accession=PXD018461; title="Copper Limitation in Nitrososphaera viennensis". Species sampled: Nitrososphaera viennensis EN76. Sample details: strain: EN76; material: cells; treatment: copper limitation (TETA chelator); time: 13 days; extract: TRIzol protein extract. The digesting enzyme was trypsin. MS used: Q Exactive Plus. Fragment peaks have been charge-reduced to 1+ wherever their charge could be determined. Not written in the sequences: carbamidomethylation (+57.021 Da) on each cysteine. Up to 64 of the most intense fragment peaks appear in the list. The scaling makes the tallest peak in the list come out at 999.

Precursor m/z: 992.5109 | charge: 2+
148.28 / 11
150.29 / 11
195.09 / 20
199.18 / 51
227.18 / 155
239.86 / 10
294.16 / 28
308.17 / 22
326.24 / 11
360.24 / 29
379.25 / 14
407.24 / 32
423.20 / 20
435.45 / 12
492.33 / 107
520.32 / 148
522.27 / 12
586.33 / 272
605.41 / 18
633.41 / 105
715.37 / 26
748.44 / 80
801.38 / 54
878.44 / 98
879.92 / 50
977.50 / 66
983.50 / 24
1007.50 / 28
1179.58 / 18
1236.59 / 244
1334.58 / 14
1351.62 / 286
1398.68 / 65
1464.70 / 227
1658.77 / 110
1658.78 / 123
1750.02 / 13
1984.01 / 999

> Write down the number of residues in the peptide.
Length: 18 residues.

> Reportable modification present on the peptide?
No modification to report.

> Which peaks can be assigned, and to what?
360.24 -> y_3, 586.33 -> y_5, 715.37 -> y_6, 878.44 -> y_7, 977.50 -> y_8, 1179.58 -> y_10, 1236.59 -> y_11, 1351.62 -> y_12, 1464.70 -> y_13, 801.38 -> y_14++, 1658.78 -> y_15, 227.18 -> b_2, 326.24 -> b_3, 520.32 -> b_5, 633.41 -> b_6, 748.44 -> b_7, 1007.50 -> b_10, 1398.68 -> b_13, 1334.58 -> y_12-NH3, 199.18 -> a_2, 492.33 -> a_5, 983.50 -> precursor-H2O++, 1984.01 -> precursor, 195.09 -> internal-GH, 294.16 -> internal-VGH, 308.17 -> internal-GHL, 407.24 -> internal-LVGH, 423.20 -> internal-GHLD

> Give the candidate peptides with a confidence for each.
ILVGHLDGSDVYEPERGK
ID confidence: very strong, 99%